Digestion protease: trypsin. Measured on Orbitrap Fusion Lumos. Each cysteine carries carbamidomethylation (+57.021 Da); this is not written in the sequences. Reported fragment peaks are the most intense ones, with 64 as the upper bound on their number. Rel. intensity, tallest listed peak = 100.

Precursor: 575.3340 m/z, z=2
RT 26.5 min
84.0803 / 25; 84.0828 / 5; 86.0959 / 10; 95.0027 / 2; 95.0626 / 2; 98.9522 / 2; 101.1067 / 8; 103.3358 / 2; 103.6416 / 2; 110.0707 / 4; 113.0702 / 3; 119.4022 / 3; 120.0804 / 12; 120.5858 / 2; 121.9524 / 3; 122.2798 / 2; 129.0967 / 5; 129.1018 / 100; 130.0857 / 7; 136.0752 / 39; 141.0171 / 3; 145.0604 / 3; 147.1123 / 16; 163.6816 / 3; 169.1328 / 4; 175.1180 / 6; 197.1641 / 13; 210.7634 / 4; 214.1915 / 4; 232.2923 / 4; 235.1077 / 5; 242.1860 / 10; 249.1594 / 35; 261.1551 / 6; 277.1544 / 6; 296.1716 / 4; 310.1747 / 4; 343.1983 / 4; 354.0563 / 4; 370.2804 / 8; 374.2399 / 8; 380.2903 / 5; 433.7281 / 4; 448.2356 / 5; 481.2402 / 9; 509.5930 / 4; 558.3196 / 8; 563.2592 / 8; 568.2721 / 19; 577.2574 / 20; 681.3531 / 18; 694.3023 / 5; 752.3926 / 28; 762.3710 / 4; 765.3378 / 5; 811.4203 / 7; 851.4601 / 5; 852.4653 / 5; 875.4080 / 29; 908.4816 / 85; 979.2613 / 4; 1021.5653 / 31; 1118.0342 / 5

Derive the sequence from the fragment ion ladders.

The precursor at m/z 575.3340, charge 2+, has a neutral mass of 1148.653 Da.

In the y series, reading runs from the C-terminus and begins at water plus a proton (19.018):
y1 147.1123: +128.0945 = K
y2 310.1747: +163.0624 = Y
y? 481.2402: +171.0655 = a gap (could be G + N, in either order)
y? 568.2721: +87.0319 = S
y? 681.3531: +113.0810 = L/I
y? 752.3926: +71.0395 = A
y? 851.4601: +99.0675 = V
y? 908.4816: +57.0215 = G
y? 1021.5653: +113.0837 = L/I
End of the y ladder to MH+: 128.10 = K

These singly charged ions give only part of the sequence: KLGVALS[171.0655 Da]YK. Leu and Ile weigh the same, so both are written L.

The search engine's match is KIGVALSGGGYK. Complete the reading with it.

The gap of 171.0655 is GGG, calculated 171.064.
The peptide's calculated mass is 1148.655 Da.

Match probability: 0.99
Peak assignments: 147.1123 y1; 310.1747 y2; 481.2402 y5; 568.2721 y6; 681.3531 y7; 752.3926 y8; 851.4601 y9; 908.4816 y10; 1021.5653 y11; 242.1860 b2; 129.1018 y1-H2O; 130.0857 y1-NH3; 101.1067 a1; 214.1915 a2; 145.0604 int(SG); 84.0803 imm K-NH3; 86.0959 imm L/I; 136.0752 imm Y; 852.4653 y9+i
Likely interfering peptide: IGSQAMDAMAR (2+, m/z 575.77): 175.1180 y1; 448.2356 y4; 563.2592 y5; 694.3023 y6; 765.3378 y7